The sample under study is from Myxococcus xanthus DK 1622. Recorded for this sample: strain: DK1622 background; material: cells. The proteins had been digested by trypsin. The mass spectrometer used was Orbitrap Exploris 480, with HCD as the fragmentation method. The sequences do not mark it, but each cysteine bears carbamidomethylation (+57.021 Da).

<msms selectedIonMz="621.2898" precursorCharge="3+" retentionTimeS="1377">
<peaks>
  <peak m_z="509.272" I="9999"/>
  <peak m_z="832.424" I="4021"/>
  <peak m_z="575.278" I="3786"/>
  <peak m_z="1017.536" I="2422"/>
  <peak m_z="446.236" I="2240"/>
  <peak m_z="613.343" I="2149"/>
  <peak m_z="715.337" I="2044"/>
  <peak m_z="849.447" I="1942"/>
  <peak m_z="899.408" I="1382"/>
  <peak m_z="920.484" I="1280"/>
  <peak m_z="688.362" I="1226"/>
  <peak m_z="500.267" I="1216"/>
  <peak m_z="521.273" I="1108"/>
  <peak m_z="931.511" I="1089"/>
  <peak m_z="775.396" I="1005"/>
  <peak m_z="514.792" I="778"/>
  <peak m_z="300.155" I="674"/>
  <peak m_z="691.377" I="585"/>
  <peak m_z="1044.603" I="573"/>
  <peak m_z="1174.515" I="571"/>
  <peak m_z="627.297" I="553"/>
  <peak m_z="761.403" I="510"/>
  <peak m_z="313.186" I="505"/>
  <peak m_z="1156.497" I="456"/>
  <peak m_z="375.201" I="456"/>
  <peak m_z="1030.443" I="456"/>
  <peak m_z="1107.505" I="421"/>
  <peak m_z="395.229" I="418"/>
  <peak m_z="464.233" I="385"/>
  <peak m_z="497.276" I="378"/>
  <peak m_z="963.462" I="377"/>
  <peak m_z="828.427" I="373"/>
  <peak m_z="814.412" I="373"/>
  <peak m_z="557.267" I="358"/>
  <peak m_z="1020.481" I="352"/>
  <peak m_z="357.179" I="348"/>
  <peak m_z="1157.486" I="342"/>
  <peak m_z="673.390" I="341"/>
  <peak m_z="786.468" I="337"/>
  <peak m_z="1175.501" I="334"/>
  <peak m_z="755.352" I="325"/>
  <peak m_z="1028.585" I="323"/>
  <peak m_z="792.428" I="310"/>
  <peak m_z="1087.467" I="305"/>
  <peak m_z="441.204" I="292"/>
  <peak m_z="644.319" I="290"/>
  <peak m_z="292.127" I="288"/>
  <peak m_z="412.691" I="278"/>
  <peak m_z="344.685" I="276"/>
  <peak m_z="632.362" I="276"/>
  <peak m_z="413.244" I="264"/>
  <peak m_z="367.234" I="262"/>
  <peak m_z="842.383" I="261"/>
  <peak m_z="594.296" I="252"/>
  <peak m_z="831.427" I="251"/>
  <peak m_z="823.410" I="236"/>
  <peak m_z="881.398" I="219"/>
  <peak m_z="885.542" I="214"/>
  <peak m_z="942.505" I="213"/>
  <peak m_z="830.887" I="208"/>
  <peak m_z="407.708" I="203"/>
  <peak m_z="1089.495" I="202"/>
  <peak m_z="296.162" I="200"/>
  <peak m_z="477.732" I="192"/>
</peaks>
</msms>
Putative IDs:
- KMGFYQSGMGSLEAEAR [0.99]
Chemical formula: C79H124N22O26S2
Monoisotopic mass: 1860.8499 Da
Matched intensity: 39%
Neutral mass: 1860.848 Da
Residues the ladder does not order: K1-F4, E15-R17
Assignments: {"y6(2+)": 344.685, "y3": 375.201, "y8-18(2+)": 407.708, "b7-18(2+)": 412.691, "b8-18(2+)": 441.204, "y4": 446.236, "b4": 464.233, "y5-18": 557.267, "y5": 575.278, "b5": 627.297, "y6": 688.362, "b6": 755.352, "y7": 775.396, "y8-18": 814.412, "y8": 832.424, "b7": 842.383, "b8-18": 881.398, "b8": 899.408, "y9": 963.462, "y10": 1020.481, "b9": 1030.443, "b10": 1087.467, "y11-18": 1089.495, "y11": 1107.505, "b11-18": 1156.497, "b11-17": 1157.486, "b11": 1174.515}
Apparently also in the isolation window: VEQVLGVAVAEK (2+), giving b3 357.179, y7 673.390, y8 786.468, y9 885.542